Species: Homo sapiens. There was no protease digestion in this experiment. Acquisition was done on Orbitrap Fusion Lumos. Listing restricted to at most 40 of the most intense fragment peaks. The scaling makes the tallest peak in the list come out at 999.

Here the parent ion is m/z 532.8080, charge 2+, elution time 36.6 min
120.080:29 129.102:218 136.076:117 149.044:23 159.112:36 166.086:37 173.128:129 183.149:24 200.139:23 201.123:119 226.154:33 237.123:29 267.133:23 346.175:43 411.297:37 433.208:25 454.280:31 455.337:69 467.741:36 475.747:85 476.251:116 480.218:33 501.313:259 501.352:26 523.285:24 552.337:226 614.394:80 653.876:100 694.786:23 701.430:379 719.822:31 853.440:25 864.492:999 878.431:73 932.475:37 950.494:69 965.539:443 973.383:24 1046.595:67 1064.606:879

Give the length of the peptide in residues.
9 amino acid residues.

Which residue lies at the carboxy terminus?
K, lysine.

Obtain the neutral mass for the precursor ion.
1063.601 Da, the result of (m/z minus 1.00728) times 2.

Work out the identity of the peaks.
y7+ at 864.492; prec+ at 1064.606; y8+ at 965.539; y6+ at 701.430; y4+ at 501.313; y1-H2O+ at 129.102; a2+ at 173.128; b2+ at 201.123; immonium Y at 136.076; y5+ at 614.394; b3-H2O+ at 346.175; int(SLPR) at 454.280; b4-H2O+ at 433.208

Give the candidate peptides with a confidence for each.
VTYSLPRTK (99%)

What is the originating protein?
BUD13 homolog (BUD13, Q9BRD0), residues 278 to 286.

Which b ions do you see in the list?
b2.

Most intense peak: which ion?
m/z 864.492 represents y7+, namely the last 7 residues (YSLPRTK), charge 1+.

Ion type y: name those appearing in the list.
y4, y5, y6, y7 and y8.